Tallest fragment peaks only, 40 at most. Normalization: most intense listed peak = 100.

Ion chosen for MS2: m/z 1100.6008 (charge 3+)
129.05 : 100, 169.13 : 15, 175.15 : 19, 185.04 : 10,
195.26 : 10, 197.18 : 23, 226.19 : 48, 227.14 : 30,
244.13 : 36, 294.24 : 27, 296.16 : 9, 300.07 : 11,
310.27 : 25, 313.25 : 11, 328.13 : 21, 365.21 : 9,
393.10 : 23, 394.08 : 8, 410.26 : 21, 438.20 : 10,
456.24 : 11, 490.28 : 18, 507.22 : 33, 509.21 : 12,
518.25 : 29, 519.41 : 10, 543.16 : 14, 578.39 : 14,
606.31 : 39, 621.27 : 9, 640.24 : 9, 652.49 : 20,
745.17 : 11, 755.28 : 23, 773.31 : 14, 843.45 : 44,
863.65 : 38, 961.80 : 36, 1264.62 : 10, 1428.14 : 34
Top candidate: DSDKPETPPVVNVPVPVLIGPISGMSRPFVR
Certainty: highly likely, 90%
Mods: none
Elemental formula: C149H243N39O43S
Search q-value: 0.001
Precursor neutral mass: 3298.781 Da
Order not fixed by the main ion series: D1-K4, E6-T7, P8-N12, P14-V15, P16-I19, G20-R27, P28-V30
Peak identities: [(175.15, "y1+"), (518.25, "y4+"), (652.49, "y12++"), (863.65, "y16++"), (961.80, "y18++"), (1264.62, "y24++"), (843.45, "y24+++"), (1428.14, "y27++"), (543.16, "b5+"), (773.31, "b7+"), (640.24, "b12++"), (185.04, "b2-H2O+"), (300.07, "b3-H2O+"), (755.28, "b7-H2O+"), (519.41, "y4+ iso1")]

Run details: Proteins were digested with trypsin. The mass spectrometer was Orbitrap Fusion Lumos. Fragments were measured at unit resolution, so match them within 0.5 m/z.